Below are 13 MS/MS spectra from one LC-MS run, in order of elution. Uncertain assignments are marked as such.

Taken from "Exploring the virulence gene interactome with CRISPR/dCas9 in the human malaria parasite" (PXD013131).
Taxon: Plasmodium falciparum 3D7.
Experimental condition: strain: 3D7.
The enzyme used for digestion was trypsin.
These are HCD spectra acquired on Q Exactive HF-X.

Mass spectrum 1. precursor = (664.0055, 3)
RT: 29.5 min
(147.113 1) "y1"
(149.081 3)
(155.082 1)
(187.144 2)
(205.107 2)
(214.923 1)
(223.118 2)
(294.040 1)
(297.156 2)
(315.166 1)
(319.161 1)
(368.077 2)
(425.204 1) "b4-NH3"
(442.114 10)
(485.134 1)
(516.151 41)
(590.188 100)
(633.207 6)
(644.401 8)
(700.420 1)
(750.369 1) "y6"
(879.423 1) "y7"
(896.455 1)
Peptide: QAELFKEKHEEFVNNK (confidence 0.60) / another sequence or form (confidence 0.40)

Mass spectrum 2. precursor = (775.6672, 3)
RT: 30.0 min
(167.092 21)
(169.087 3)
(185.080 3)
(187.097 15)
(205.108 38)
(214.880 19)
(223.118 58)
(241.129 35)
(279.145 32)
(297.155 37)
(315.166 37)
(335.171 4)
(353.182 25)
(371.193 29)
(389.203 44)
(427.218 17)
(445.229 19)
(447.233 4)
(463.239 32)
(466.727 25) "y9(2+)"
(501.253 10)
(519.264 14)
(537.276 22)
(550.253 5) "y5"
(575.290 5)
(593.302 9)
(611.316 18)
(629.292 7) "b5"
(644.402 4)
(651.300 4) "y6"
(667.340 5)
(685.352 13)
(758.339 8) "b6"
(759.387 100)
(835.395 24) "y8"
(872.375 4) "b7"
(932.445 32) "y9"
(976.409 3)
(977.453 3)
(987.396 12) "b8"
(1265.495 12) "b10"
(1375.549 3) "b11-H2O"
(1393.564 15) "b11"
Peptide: LRDEDENDYDQPPSTSSSNR (confidence 0.90)
Mods: none; Intensity explained: 18%; Bonds covered: 9 of 19

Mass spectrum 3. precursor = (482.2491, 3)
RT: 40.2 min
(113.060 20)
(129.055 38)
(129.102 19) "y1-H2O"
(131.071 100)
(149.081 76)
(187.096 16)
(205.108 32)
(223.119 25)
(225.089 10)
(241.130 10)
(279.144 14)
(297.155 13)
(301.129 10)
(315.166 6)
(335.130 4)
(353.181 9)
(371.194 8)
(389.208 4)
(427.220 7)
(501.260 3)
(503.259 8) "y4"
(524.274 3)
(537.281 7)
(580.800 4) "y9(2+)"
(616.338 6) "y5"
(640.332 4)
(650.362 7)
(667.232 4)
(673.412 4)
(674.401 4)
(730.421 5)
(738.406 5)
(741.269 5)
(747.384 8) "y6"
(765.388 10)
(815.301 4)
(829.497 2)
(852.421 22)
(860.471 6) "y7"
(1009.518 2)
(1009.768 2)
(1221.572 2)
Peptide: NGIYHLMINNQK (confidence 0.90)
Mods: none; Intensity explained: 9%; Bonds covered: 5 of 11

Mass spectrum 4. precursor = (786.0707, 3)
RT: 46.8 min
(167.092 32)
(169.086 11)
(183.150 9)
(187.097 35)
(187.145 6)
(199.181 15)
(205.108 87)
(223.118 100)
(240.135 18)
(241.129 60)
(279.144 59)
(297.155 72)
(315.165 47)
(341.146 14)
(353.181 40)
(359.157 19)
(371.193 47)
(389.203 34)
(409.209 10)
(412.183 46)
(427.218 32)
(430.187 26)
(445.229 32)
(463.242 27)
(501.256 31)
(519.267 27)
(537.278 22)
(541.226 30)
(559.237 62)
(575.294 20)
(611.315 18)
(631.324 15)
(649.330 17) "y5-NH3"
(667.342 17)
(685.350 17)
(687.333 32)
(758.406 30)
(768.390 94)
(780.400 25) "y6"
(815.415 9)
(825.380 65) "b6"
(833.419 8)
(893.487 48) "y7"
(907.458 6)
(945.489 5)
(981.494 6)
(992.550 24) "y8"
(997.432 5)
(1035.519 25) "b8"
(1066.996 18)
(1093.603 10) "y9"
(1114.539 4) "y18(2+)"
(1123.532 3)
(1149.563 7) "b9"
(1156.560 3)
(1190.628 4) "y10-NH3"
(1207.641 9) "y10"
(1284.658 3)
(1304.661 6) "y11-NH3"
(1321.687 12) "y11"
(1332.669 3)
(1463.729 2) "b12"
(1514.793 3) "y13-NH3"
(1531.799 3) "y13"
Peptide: KYQEEFPINNTVINNYNKK (confidence 0.90)
Mods: none; Intensity explained: 16%; Bonds covered: 8 of 18

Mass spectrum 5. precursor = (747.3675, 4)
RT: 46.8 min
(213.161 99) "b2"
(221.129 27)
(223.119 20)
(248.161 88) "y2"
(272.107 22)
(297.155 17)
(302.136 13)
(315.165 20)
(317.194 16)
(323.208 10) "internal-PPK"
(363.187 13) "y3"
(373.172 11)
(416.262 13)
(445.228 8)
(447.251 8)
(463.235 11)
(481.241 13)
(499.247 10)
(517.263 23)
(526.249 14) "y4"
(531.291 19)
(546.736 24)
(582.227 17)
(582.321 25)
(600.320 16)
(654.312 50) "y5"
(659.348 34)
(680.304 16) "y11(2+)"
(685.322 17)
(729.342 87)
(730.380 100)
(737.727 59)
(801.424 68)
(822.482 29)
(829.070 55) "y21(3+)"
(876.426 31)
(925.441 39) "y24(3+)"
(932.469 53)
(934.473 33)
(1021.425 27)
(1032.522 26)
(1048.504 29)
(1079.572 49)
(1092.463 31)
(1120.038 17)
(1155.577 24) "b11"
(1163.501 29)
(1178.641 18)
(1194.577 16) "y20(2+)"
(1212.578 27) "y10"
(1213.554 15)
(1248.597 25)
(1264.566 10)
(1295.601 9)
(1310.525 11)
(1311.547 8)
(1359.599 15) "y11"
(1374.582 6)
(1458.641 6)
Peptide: VIMSAPPKDDTPIYVM[+15.9949]GINHHQYDTK (confidence 0.90)
Mods: oxidation on M16; Intensity explained: 29%; Bonds covered: 10 of 25
Looks chimeric with: ADRDESSPYAAM[+15.9949]MAAQDVAAR (3+, m/z 748.00): 317.19 (y3), 416.26 (y4), 531.29 (y5), 659.35 (y6), 801.42 (y8), 932.47 (y9), 1021.43 (b9), 1092.46 (b10), 1163.50 (b11)

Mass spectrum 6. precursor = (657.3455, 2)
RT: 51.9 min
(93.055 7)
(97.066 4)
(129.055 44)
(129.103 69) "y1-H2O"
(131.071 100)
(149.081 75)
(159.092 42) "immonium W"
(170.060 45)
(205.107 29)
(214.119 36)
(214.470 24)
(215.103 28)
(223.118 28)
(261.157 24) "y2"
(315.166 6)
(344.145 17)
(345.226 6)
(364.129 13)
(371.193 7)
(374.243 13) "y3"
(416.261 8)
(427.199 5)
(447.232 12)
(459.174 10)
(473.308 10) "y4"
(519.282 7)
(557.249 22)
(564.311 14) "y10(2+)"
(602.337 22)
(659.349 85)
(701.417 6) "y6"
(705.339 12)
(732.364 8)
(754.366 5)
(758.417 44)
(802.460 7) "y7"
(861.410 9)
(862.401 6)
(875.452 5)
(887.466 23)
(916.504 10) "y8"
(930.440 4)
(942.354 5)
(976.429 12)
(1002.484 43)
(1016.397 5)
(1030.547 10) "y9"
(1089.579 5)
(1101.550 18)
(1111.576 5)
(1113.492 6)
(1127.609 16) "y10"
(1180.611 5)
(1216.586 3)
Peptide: WPNNTVEVLNK (confidence 0.90)
Mods: none; Intensity explained: 20%; Bonds covered: 8 of 10

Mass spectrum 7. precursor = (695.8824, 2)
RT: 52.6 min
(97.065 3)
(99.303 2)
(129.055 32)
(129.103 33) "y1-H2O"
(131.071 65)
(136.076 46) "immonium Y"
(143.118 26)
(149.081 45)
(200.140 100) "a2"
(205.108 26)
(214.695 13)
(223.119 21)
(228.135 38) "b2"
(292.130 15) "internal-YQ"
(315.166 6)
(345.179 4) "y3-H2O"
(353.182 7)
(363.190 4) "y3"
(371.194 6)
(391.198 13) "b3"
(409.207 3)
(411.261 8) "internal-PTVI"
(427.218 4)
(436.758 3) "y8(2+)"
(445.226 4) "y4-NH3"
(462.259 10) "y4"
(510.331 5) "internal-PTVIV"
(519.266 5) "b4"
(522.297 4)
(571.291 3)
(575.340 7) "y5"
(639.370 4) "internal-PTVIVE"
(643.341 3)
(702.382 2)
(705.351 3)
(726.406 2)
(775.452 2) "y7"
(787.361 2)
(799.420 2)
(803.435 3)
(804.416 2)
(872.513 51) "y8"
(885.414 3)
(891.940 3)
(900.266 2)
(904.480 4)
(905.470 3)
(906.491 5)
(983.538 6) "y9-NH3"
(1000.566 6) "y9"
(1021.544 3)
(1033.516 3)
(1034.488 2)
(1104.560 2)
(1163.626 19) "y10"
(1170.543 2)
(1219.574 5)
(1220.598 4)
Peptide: NIYQPTVIVESK (confidence 0.99)
Mods: none; Intensity explained: 54%; Bonds covered: 7 of 11

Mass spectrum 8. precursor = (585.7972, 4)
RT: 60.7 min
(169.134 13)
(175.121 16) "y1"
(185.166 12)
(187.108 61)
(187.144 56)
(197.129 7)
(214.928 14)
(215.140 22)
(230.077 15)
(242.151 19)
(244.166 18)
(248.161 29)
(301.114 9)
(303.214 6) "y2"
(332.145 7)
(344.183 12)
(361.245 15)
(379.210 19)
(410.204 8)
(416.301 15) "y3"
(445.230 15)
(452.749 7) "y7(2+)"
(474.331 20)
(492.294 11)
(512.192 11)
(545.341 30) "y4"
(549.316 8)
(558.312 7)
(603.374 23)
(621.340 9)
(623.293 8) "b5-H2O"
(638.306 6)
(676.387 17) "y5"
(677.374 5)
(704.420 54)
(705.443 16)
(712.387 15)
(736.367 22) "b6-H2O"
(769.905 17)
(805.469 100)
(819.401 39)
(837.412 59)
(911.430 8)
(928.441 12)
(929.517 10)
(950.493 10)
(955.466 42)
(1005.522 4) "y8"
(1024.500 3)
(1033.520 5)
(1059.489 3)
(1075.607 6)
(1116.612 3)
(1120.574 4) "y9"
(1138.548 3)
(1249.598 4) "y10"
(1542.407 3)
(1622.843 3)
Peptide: EFHNILSIHEDTDLMELKR (confidence 0.90)
Mods: none; Intensity explained: 13%; Bonds covered: 9 of 18

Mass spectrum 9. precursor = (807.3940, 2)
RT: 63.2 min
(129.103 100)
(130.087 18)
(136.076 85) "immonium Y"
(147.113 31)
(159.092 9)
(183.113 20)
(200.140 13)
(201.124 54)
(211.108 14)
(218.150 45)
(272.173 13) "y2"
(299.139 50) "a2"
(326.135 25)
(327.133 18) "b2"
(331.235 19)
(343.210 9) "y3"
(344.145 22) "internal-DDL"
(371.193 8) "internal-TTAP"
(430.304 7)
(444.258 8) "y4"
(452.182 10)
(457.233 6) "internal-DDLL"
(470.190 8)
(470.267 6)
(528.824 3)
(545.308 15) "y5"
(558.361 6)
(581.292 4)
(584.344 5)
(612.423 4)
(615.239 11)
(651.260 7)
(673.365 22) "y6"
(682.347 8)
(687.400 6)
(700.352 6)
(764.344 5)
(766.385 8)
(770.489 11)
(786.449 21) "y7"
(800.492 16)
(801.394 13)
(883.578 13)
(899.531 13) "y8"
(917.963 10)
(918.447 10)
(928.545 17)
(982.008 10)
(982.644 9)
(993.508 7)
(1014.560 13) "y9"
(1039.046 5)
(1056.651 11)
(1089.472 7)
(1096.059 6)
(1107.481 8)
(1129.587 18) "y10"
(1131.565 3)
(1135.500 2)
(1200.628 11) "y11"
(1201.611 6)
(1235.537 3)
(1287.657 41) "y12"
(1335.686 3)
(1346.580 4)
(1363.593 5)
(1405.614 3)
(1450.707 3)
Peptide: YYSADDLLQTTAPR (confidence 0.99)
Mods: none; Intensity explained: 37%; Bonds covered: 11 of 13

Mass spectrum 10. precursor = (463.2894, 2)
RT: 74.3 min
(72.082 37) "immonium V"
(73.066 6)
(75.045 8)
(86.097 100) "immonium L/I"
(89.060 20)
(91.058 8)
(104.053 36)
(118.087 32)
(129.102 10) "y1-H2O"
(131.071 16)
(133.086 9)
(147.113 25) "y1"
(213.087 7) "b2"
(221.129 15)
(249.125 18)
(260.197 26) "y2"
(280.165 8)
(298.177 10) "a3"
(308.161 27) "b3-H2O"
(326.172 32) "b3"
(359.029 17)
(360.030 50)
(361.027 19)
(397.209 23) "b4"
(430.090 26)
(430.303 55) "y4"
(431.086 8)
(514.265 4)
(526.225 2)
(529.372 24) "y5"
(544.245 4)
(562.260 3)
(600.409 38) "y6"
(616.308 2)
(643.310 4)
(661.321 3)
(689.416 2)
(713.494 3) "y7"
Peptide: [-17.0265]-QTIAVGIIK (confidence 0.99)
Mods: cyclisation to pyroglutamate on the N-terminus; Intensity explained: 57%; Bonds covered: 6 of 8

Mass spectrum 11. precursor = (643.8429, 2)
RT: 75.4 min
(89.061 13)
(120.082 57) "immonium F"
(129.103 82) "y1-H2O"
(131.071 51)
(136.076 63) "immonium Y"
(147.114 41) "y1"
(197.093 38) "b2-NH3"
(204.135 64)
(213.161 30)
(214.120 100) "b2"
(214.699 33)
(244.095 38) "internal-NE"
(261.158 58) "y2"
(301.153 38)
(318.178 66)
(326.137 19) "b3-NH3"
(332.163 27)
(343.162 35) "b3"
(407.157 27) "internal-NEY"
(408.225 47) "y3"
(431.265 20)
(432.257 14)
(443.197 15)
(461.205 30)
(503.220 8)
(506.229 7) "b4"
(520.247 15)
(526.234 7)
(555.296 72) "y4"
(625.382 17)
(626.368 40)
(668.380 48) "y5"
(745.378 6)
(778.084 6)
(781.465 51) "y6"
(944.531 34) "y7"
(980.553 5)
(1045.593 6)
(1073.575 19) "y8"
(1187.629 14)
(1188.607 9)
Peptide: VNEYLIFFNK (confidence 0.99)
Mods: none; Intensity explained: 61%; Bonds covered: 8 of 9

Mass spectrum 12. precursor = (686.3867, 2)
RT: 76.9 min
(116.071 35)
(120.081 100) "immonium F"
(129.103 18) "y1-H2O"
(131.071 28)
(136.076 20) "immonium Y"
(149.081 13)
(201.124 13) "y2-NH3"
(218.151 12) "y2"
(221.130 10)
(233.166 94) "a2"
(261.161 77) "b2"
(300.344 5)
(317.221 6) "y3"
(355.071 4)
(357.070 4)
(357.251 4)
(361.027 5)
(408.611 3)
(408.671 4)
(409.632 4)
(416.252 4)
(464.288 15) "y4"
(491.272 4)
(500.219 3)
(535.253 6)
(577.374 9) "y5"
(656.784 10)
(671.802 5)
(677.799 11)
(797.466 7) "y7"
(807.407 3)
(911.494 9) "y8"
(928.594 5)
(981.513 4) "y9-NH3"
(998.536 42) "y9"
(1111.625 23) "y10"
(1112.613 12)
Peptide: FLISNGYIFVAK (confidence 0.99)
Mods: none; Intensity explained: 71%; Bonds covered: 8 of 11

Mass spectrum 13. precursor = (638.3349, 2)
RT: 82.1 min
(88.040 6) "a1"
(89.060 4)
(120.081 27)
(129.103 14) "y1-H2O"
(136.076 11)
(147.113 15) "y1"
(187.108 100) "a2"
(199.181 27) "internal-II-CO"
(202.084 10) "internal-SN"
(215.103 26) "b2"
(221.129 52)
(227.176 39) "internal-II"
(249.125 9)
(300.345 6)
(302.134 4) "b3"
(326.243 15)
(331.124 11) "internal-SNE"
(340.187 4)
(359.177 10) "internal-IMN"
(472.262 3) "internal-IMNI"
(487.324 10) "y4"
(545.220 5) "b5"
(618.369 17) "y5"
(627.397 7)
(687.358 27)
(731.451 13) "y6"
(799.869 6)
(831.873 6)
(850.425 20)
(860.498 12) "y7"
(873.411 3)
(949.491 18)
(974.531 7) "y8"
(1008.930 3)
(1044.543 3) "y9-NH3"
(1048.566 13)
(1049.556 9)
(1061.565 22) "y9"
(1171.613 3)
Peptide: DVSNEIMNIIK (confidence 0.99)
Mods: none; Intensity explained: 59%; Bonds covered: 7 of 10